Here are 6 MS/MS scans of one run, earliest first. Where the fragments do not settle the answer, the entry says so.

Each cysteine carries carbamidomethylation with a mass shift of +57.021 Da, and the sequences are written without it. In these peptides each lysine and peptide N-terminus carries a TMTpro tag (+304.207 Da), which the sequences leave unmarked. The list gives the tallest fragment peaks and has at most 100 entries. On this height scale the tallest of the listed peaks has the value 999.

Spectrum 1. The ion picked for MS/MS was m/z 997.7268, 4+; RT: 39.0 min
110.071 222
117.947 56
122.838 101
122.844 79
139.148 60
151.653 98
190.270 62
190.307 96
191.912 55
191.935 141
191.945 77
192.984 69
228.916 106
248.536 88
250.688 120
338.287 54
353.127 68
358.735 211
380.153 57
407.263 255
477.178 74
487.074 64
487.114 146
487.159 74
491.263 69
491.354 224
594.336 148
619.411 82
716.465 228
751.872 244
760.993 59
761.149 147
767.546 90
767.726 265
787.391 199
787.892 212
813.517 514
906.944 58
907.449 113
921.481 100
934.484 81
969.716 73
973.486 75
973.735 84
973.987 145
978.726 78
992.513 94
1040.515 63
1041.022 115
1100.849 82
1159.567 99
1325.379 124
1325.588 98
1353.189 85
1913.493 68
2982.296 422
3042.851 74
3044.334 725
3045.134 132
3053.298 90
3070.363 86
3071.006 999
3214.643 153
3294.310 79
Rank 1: AAQCSVATGASGHAPAS(+79.97)PDAQSSENQATHPPPAK via the M+1 peak
ID confidence: outside chance, 25%
Runners-up: AAQCSVATGASGHAPASPDAQS(+79.97)SENQATHPPPAK via the M+1 peak [outside chance, 15%]; AAQCSVATGASGHAPASPDAQSS(+79.97)ENQATHPPPAK via the M+1 peak [outside chance, 10%]
Ions assigned for the leading candidate: y(5) (813.517), y(5)++ (407.263), b(13)++ (751.872), y(4) (716.465), Imm-H (110.071), b(14)++ isotope (787.892), y(4)++ (358.735), b(14)++ (787.391), b(6) (921.481), b(7) (992.513), y(3) (619.411)

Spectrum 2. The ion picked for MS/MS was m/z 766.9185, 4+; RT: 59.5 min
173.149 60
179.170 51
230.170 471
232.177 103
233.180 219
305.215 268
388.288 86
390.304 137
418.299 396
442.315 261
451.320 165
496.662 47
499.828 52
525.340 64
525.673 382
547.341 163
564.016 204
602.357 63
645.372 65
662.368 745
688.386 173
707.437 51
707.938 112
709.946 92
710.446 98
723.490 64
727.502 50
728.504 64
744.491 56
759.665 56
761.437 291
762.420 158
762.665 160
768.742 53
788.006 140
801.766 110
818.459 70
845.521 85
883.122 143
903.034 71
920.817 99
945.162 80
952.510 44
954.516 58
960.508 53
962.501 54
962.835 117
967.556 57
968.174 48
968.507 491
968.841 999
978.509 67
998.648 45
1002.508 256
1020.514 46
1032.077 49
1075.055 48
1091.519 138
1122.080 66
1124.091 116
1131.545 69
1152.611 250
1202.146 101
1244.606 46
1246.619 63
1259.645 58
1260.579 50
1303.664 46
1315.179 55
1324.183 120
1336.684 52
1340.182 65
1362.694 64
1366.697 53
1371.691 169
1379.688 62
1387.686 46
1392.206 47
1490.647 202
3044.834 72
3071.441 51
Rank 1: IEDVGS(-18.01)DEEDDSGKDKK
ID confidence: favoured, 75%
Runners-up: IEDVGSD(-18.01)EEDDSGKDKK [outside chance, 5%]; IEDVGSDE(-18.01)EDDSGKDKK [outside chance, 5%]
Ions assigned for the leading candidate: b(3) (662.368), b(1) (418.299), y(6)+++ (525.673), b(4) (761.437), intact tag (305.215), y(2)++ (442.315), b(7) (1002.508), y(13)++ (1152.611), y(7)+++ (564.016), b(11) (1490.647), y(10)+++ (688.386), y(1) (451.320), b(2) (547.341), prec-NH3++++ (762.665), prec-H2O++++ (762.420), y(16)+++ (883.122), y(6)++ (788.006), b(15)++ (1091.519), a(1) (390.304), y(16)++ (1324.183), y(12)++ (1124.091), y(14)+++ (801.766), y(14)++ (1202.146), y(7)++ (845.521), y(8)++ (903.034), b(5) (818.459), b(8) (1131.545), y(9)+++ (645.372), y(8)+++ (602.357), y(9)++ (967.556), y(5)++ (744.491), y(16)-H2O++ (1315.179), y(13)+++ (768.742), y(3)++ (499.828), y(10)++ (1032.077), y(5)+++ (496.662), y(3) (998.648)

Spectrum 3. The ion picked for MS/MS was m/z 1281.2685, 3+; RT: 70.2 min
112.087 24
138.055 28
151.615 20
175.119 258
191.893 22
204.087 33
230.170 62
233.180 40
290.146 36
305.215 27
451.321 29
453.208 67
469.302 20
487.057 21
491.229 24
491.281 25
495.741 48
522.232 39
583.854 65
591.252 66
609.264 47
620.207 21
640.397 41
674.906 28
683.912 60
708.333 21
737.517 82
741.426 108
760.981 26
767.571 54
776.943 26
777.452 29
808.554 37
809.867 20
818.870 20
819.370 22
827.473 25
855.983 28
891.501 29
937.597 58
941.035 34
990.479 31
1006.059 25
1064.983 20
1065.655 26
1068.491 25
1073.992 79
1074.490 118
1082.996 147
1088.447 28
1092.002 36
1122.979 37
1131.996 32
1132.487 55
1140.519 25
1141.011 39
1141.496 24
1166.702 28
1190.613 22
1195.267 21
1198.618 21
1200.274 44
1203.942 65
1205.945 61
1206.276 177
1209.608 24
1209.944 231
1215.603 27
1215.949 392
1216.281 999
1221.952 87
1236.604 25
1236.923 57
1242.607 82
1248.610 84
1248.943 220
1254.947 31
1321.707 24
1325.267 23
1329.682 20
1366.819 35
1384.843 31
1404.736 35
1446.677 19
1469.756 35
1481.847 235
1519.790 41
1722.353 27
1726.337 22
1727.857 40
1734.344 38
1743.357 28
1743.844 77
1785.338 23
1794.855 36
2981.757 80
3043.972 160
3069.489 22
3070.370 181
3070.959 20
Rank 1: KAEGATLSN(+0.98)AT(+79.97)GAVESTSQAGDRGSVSS(+79.97)YDR
ID confidence: probable, 90%
Explained intensity: 28%
Ions assigned: y(1) (175.119), b(9) (1481.847), prec-H3PO4+++ isotope (1248.943), b(9)++ (741.426), prec-H3PO4+++ (1248.610), b(1) (737.517), y(3) (453.208), b(6)++ (583.854), b(8)++ (683.912), b(3) (937.597), y(5)-H3PO4 (609.264), b(7)++ (640.397), y(4)-H3PO4 (522.232), b(2) (808.554), y(2) (290.146), b(8) (1366.819), b(25)-H3PO4++ (1469.756), b(10)++ isotope (777.452), y(9)-H2O (1088.447), b(8)-H2O++ (674.906), b(6) (1166.702), intact tag (305.215), b(5) (1065.655), b(10)++ (776.943), Imm-R-NH3 (112.087), b(30)-H3PO4++ (1785.338), y(6)-H3PO4 (708.333), y(4) (620.207), b(3)++ (469.302)

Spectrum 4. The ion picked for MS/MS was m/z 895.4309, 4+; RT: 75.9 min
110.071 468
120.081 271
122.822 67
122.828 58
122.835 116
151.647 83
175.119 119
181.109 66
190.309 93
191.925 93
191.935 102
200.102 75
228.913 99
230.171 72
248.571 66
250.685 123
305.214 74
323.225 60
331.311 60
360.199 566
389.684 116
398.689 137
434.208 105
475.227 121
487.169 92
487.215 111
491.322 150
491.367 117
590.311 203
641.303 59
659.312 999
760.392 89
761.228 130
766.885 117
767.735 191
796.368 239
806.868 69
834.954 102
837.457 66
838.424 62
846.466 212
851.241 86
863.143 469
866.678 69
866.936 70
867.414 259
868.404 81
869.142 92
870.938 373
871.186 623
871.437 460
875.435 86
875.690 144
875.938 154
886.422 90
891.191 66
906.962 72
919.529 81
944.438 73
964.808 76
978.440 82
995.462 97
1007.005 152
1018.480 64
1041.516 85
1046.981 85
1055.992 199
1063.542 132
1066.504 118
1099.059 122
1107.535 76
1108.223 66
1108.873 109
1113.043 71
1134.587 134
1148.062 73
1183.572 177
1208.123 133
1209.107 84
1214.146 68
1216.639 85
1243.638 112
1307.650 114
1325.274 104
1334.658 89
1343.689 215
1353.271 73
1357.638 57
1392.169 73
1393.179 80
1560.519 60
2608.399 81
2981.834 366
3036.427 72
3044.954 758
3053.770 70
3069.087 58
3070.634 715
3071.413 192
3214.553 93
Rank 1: SESPNSQADVGRPLS(+79.97)GSGIAAFAQAHPSN(+0.98)GQR
ID confidence: probable, 90%
Explained intensity: 46%
Ions assigned: y(6) (659.312), prec-H3PO4++++ isotope (871.186), y(3) (360.199), Imm-H (110.071), prec-H3PO4++++ 2nd isotope (871.437), prec-H3PO4++++ (870.938), Imm-F (120.081), y(8) (867.414), y(7) (796.368), b(3)-H2O (590.311), b(18)++ (1055.992), b(21)++ (1183.572), b(18)-H3PO4++ (1007.005), y(7)++ (398.689), b(21)-H3PO4++ (1134.587), b(22)-H3PO4++ (1208.123), b(19)-H3PO4++ (1063.542), b(20)-H3PO4++ (1099.059), y(4) (475.227), y(1) (175.119), y(10) (1066.504), b(12)++ (766.885), y(7)-H2O++ (389.684), b(23)-H3PO4++ (1243.638), y(8)++ (434.208), y(9) (995.462), b(18)-H2O++ (1046.981), y(9)-NH3 (978.440), intact tag (305.214), b(20)++ (1148.062), b(25)++ (1392.169), b(17)-H2O++ (1018.480), y(6)-H2O (641.303)

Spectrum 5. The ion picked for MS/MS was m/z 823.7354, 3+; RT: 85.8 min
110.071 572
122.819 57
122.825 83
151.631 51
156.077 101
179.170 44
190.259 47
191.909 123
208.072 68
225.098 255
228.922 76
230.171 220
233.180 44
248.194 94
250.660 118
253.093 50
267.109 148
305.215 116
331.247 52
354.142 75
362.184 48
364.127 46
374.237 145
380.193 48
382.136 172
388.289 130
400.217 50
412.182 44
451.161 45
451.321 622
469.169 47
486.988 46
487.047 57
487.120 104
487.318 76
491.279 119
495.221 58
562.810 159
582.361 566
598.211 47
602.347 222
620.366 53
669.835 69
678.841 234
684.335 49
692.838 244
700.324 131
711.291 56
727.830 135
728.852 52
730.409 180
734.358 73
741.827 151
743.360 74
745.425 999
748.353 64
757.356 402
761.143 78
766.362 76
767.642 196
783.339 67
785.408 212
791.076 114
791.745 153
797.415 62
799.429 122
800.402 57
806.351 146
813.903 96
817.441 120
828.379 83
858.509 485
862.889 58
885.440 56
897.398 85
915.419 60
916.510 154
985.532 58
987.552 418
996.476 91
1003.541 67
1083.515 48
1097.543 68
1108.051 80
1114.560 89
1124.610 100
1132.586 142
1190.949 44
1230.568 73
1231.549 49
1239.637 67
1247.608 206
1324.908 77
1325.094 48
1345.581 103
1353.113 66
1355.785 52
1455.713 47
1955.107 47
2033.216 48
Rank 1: S(+79.97)LDGASVSEN(+0.98)HEIYMK
ID confidence: probable, 90%
Explained intensity: 60%
Ions assigned: y(3) (745.425), y(1) (451.321), Imm-H (110.071), y(2) (582.361), y(4) (858.509), y(5) (987.552), int N(+0.98)H-CO (225.098), b(11)-H3PO4++ (692.838), b(3)-H3PO4 (602.347), b(10)-H3PO4 (1247.608), b(5)-H3PO4 (730.409), int EN(+0.98)H (382.136), y(6)++ (562.810), b(7)-H3PO4 (916.510), b(11)++ (741.827), int HE (267.109), b(12)++ (806.351), b(9)-H3PO4 (1132.586), b(3) (700.324), b(6)-H3PO4 (817.441), intact tag (305.215), prec-H3PO4+++ (791.076), b(10) (1345.581), y(6) (1124.610), b(13)-H3PO4++ (813.903), b(7)-H2O (996.476), b(6)-H2O (897.398), b(5) (828.379), b(2)-H3PO4 (487.318), b(9) (1230.568), y(7) (1239.637), b(8)-H3PO4 (1003.541), b(6) (915.419), b(13)++ (862.889), int N(+0.98)HEI (495.221), y(13)++ (885.440), int N(+0.98)H (253.093), b(8)-H2O (1083.515), int HEI-H2O (362.184), int HEI (380.193), y(9) (1455.713), int SEN(+0.98)H (469.169), int EN(+0.98)H-H2O (364.127)

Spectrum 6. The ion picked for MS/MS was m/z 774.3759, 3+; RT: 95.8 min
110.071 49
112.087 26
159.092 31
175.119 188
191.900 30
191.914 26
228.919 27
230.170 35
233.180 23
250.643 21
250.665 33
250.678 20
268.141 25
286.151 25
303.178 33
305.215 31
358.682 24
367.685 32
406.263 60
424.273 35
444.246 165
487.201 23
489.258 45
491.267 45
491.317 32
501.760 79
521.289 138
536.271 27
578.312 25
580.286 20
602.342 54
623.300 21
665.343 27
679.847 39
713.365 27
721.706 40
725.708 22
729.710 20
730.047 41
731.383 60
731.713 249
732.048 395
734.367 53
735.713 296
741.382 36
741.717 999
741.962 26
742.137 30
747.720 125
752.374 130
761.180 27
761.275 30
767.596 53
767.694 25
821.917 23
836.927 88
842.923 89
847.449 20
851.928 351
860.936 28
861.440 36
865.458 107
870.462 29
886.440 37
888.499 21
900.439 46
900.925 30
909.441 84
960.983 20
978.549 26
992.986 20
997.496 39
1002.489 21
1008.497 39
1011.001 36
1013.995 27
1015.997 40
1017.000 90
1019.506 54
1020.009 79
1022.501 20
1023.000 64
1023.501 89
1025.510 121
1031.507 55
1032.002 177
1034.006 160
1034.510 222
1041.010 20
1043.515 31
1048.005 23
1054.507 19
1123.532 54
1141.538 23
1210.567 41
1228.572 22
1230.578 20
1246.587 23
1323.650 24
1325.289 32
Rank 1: TN(+0.98)GS(+79.97)SLLSSSDRELWQR
ID confidence: probable, 90%
Explained intensity: 38%
Ions assigned: prec-H3PO4+++ (741.717), y(15)-H3PO4++ (851.928), y(1) (175.119), y(6)++ (444.246), b(2) (521.289), y(16)-H3PO4++ (909.441), y(7)++ (501.760), b(1) (406.263), y(5) (731.383), y(4) (602.342), b(5)-H3PO4 (734.367), y(3) (489.258), y(11)-H2O++ (679.847), y(2) (303.178), Imm-W (159.092), intact tag (305.215), y(15)++ (900.925), y(6)-NH3 (870.462), y(8)-H2O++ (536.271), Imm-R-NH3 (112.087), y(2)-NH3 (286.151), b(3) (578.312), y(10)-NH3 (1246.587), y(10)-H2O++ (623.300), b(6)-H3PO4 (847.449), b(15)-H3PO4++ (960.983)

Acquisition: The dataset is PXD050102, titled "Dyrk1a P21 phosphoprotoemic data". The biological material was derived from Mus musculus. Whole brains snap-frozen, trypsin-digested, fractionated by solid-phase extraction; phosphopeptides enriched by site-specific antibody immunoaffinity (protein A beads); LC-MS/MS on Orbitrap Fusion. Conditions of this sample: material: whole brain; time: postnatal day 21; extract: phosphopeptide immunoaffinity enrichment. Digested with trypsin. Mass spectrometer: Orbitrap Fusion. Fragmentation method: HCD.